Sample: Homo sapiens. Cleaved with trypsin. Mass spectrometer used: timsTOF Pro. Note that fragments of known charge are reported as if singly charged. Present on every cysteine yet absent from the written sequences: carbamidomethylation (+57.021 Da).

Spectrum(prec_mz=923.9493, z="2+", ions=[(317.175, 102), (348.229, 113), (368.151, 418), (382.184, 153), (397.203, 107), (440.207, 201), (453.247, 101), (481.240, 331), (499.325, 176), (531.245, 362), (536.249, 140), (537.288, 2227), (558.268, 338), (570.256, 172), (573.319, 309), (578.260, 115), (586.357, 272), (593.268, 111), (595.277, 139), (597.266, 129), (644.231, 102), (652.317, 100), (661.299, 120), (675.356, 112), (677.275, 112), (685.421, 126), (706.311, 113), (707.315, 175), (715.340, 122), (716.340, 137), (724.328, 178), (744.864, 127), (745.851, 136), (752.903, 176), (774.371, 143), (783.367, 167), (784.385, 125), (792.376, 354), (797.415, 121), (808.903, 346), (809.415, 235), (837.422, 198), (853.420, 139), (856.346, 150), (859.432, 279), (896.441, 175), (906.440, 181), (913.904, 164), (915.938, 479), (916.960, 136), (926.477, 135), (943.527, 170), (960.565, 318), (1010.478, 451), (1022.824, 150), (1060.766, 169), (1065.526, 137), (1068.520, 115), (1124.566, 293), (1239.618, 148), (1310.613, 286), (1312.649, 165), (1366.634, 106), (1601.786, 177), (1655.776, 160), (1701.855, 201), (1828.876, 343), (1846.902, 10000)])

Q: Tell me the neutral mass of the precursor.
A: Subtract 1.00728 from the m/z and multiply the result by 2: 1845.884 Da.

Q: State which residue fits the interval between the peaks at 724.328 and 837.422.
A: The spacing of 113.094 matches leucine or isoleucine (L/I), whose residue mass is 113.084.

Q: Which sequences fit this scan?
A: ETHLNELNIMDPQHR
Posterior probability: 99%
Also possible: -

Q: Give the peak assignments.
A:
* 537.288 = y4+
* 1010.478 = y8+
* 368.151 = b3+
* 808.903 = y13++
* 481.240 = b4+
* 1310.613 = b11+
* 859.432 = y14++
* 809.415 = a7+
* 440.207 = y7-NH3++
* 837.422 = b7+
* 724.328 = b6+
* 896.441 = y7+
* 783.367 = y6+
* 1655.776 = b14-NH3+
* 595.277 = b5+
* 578.260 = b5-NH3+
* 706.311 = b6-H2O+
* 1366.634 = y11+
* 453.247 = a4+
* 652.317 = y5+